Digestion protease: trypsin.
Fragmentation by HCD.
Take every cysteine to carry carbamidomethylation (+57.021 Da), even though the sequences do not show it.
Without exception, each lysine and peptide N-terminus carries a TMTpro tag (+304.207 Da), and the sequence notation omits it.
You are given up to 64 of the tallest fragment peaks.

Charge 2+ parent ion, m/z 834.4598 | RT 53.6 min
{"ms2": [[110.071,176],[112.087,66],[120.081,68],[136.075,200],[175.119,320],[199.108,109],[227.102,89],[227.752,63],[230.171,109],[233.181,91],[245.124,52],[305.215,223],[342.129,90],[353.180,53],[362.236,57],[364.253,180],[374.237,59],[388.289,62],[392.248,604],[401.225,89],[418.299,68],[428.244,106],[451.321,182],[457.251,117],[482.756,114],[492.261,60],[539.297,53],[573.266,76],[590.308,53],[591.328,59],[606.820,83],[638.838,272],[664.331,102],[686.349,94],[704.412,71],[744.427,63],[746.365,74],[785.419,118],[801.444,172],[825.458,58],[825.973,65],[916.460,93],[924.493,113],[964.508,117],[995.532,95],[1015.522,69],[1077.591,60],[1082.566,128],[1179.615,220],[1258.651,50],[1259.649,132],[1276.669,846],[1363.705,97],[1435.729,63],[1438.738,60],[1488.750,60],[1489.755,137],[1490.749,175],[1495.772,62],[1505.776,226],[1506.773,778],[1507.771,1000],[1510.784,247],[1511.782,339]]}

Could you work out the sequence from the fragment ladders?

A neutral mass of 1666.905 Da follows from the precursor at m/z 834.4598 with charge 2+.

y series, read from the C-terminus, starting from water plus a proton (19.018):
y1 175.119: +156.101 = R
y(n) 492.261: +317.142 = a gap, left open
y(n) 591.328: +99.067 = V
y(n) 704.412: +113.084 = L/I
y(n) 924.493: +220.081 = maybe G + Y; order not shown
y(n) 995.532: +71.039 = A
y(n) 1082.566: +87.034 = S
y(n) 1179.615: +97.049 = P
y(n) 1276.669: +97.054 = P
Step from the final y ion to the whole peptide (MH+): 391.24 = S with the terminal +304.21

b-ion series, N-terminus onward, starting at 1.007 (a proton):
b1 392.248: +391.241 = S with the terminal +304.21
b(n) 744.427: +352.179 = a gap, left open
b(n) 801.444: +57.017 = G
b(n) 964.508: +163.064 = Y
b(n) 1077.591: +113.083 = L/I

Result: SPPSAGYLV[317.142 Da]R, incomplete where a mass is shown. Leu and Ile weigh the same, so both are written L.

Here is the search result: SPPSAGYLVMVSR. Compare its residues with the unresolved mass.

317.142 Da is MVS, whose residues add up to 317.141.
Calculated mass 1666.904 Da; observed 1666.905 Da.

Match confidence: high
Fragment assignments:
| m/z | ion |
|---|---|
| 1276.669 | y12 |
| 392.248 | b1 |
| 175.119 | y1 |
| 638.838 | y12^2 |
| 305.215 | whole tag |
| 1179.615 | y11 |
| 136.075 | Y immonium |
| 364.253 | a1 |
| 801.444 | b6 |
| 1259.649 | y12-17 |
| 1082.566 | y10 |
| 964.508 | b7 |
| 924.493 | y8 |
| 995.532 | y9 |
| 573.266 | internal-PPSAGY |
| 704.412 | y6 |
| 112.087 | R-17 immonium |
| 744.427 | b5 |
| 1077.591 | b8 |
| 492.261 | y4 |
| 591.328 | y5 |
| 825.458 | precursor-18^2 |
| 353.180 | internal-PPSA |
| 590.308 | y11^2 |
| 245.124 | y2-17 |
| 1258.651 | y12-18 |